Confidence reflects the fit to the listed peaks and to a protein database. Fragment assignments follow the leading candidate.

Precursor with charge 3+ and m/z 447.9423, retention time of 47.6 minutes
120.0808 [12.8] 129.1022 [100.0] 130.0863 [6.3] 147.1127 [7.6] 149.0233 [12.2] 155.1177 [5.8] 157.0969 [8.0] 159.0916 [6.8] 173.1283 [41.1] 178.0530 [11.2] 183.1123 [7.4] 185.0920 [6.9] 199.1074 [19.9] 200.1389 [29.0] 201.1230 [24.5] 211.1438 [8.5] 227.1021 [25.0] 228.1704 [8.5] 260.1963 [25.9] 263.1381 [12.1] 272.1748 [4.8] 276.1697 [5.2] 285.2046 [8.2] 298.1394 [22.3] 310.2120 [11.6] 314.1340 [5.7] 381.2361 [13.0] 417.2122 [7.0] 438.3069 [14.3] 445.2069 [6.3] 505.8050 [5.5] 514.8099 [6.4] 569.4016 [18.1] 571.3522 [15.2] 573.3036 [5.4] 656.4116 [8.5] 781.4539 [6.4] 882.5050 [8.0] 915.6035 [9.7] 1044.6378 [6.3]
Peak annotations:
* 260.1963 = y2
* 569.4016 = y5
* 285.2046 = y5(2+)
* 915.6035 = y8
* 1044.6378 = y9
* 571.3522 = y10(2+)
* 381.2361 = y10(3+)
* 201.1230 = b2
* 183.1123 = b2-18
* 173.1283 = a2
* 298.1394 = int(PEA)
* 310.2120 = int(PLV)
* 314.1340 = int(SPE)
* 438.3069 = int(KPLV)
* 445.2069 = int(PEAF)
* 573.3036 = int(PEAFK)
* 120.0808 = immonium F
Likeliest peptide: ISPEAFKPLVKL, probable
Precursor mass error: -1.3 ppm; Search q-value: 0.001; Termini: one end was not made by the enzyme; Order taken from the database: I1-S2, A5-K7, P8-V10, K11-L12

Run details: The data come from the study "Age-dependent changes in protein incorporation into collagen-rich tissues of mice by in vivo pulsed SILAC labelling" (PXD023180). Taxonomy: Mus musculus. Sample details: treatment: pulsed SILAC heavy lysine diet. The proteins were cleaved with trypsin. Tandem mass spectra were obtained by HCD.